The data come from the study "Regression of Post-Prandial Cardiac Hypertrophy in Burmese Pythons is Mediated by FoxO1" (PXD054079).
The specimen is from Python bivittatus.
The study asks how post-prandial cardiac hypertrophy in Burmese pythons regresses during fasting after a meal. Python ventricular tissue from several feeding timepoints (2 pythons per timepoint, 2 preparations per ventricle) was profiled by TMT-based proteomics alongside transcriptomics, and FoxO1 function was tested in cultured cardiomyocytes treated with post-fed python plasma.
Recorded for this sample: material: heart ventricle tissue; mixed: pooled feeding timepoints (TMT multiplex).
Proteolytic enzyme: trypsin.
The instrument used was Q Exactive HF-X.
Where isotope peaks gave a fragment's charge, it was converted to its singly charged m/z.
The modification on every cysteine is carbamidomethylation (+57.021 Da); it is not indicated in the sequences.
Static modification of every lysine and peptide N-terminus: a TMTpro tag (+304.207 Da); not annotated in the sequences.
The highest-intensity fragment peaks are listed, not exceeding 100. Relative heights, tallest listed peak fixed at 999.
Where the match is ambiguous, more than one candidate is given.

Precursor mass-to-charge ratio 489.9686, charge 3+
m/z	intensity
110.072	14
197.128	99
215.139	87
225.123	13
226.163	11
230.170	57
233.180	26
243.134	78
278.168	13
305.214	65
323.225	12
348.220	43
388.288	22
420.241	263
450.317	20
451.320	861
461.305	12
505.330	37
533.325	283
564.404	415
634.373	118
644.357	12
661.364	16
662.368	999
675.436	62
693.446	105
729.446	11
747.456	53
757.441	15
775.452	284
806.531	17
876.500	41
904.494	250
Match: DLELEIK (confidence 99%)
Monoisotopic mass: 1466.8841 Da | Precursor mass error: -0.1 ppm | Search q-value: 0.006 | Protein match: Nebulette isoform X1 (NEBL, A0A9F2NVJ8) | Residues: 450-456 | Organism: Python bivittatus | Precursor neutral mass: 1466.884 Da
Fragment annotation: 662.368 [b3], 451.320 [y1], 564.404 [y2], 775.452 [b4], 533.325 [b2], 420.241 [b1], 904.494 [b5], 634.373 [a3], 693.446 [y3], 215.139 [internal-LE-CO], 243.134 [internal-LE], 305.214 [cleaved tag], 675.436 [y3-H2O], 747.456 [a4], 876.500 [a5], 505.330 [a2], 806.531 [y4], 757.441 [b4-H2O], 225.123 [internal-LE-H2O], 644.357 [b3-H2O], 226.163 [y1^2]